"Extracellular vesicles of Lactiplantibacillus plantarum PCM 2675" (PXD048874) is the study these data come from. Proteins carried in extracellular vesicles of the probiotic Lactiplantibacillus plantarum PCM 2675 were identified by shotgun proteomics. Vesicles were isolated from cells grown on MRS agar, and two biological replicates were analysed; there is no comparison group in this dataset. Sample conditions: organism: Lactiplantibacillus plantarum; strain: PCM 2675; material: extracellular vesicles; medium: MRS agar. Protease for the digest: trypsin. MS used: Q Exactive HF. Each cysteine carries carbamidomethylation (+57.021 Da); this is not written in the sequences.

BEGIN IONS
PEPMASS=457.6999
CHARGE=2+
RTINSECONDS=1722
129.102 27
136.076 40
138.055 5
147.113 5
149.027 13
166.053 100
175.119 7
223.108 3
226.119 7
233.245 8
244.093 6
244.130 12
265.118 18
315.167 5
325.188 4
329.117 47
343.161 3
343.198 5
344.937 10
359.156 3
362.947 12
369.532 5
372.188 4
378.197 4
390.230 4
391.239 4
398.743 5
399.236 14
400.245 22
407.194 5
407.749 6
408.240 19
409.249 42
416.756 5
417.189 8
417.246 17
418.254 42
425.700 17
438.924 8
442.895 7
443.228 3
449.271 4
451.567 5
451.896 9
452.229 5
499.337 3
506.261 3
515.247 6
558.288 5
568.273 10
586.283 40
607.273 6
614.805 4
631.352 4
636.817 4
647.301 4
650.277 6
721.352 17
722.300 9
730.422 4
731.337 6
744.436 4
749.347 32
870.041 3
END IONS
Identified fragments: immonium Y (136.076), y1 (166.053), b2-H2O (226.119), internal DGA (244.093), b2 (244.130), y2-CH4SO (265.118), b3-H2O (325.188), y2 (329.117), internal VDGA (343.161), b3 (343.198), precursor-CH4SO++ (425.700), b5 (515.247), a6 (558.288), b6-H2O (568.273), b6 (586.283), y6-CH4SO (607.273), a7 (721.352), y7-CH4SO (722.300), b7-H2O (731.337), b7 (749.347)
Possible peptides:
#1 KDVDGAYM(+15.99) - 0.99
Elemental formula: C38H59N9O15S
Calculated monoisotopic mass: 913.3851 Da
Mass error: +0.1 ppm
Cleavages seen: 5 of 7
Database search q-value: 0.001
Source protein: Keratin, type II cytoskeletal 1 (KRT1, P04264)
Termini: one end was not made by the enzyme